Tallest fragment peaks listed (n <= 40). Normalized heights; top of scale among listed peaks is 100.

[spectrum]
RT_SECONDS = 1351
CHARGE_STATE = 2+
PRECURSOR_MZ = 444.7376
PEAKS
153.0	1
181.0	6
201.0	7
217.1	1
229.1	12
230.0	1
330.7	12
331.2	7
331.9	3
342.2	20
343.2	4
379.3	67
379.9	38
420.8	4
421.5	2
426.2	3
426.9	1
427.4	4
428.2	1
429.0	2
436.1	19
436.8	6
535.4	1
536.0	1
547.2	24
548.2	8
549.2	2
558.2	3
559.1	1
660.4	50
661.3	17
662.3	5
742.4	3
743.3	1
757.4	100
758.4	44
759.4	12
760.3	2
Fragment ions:
201.0,a2
229.1,b2
330.7,y6^2+
331.2,y3
342.2,b3
379.3,y7^2+
426.2,y4-18
547.2,y5
548.2,y5 isotope
558.2,b5
559.1,b5 isotope
660.4,y6
661.3,y6 isotope
742.4,b7
743.3,b7 isotope
757.4,y7
758.4,y7 isotope
Leading candidate: MPICLPSK
Estimated confidence: 0.99
Mass error: -0.3 ppm | Backbone bonds with an ion: 5 of 7 | Observed mass: 887.461 Da | Order not fixed by the main ion series: C4-L5, P6-S7

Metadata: Sample from Homo sapiens. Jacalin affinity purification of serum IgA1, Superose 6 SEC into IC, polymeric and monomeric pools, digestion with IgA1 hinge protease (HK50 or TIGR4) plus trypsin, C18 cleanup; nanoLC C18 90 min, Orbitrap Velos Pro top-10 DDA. Conditions of this sample: material: blood serum; extract: monomeric IgA1 fraction. Protein cleavage by trypsin. Mass spectrometer: LTQ Orbitrap Velos. Fragment m/z values are accurate only to about 0.5.